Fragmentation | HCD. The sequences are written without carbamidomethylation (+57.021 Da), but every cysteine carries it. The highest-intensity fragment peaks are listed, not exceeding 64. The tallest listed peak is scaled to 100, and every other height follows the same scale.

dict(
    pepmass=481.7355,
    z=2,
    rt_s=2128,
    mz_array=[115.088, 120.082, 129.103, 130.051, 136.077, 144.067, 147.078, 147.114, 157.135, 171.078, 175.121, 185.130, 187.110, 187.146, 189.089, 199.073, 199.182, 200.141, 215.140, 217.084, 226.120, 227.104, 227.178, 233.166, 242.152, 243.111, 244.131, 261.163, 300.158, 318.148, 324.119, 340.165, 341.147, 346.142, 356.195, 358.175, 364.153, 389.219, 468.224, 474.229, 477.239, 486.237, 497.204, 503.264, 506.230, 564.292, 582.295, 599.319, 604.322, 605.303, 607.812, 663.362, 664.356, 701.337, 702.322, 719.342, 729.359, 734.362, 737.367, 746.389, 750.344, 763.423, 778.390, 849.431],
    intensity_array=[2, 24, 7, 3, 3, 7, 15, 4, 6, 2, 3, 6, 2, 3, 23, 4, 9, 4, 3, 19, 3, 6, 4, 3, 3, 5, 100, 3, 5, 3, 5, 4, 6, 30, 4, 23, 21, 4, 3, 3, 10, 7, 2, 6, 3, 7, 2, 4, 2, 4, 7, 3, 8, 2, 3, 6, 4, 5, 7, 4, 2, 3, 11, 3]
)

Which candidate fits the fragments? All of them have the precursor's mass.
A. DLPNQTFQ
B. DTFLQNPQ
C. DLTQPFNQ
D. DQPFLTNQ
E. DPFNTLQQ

DTFLQNPQ (B). b and y ion matches: 1 for A, 11 for B, 1 for C, 2 for D and 1 for E.

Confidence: 99%
Annotation: 147.078 y1+; 244.131 y2+; 358.175 y3+; 486.237 y4+; 599.319 y5+; 746.389 y6+; 217.084 b2+; 364.153 b3+; 477.239 b4+; 605.303 b5+; 719.342 b6+; 130.051 y1-NH3+; 226.120 y2-H2O+; 227.104 y2-NH3+; 340.165 y3-H2O+; 341.147 y3-NH3+; 468.224 y4-H2O+; 582.295 y5-NH3+; 729.359 y6-NH3+; 199.073 b2-H2O+; 346.142 b3-H2O+; 701.337 b6-H2O+; 702.322 b6-NH3+; 189.089 a2+; 233.166 int(FL-CO); 242.152 int(LQ); 243.111 int(QN); 261.163 int(FL); 356.195 int(LQN); 389.219 int(FLQ); 503.264 int(FLQN); 120.082 imm. F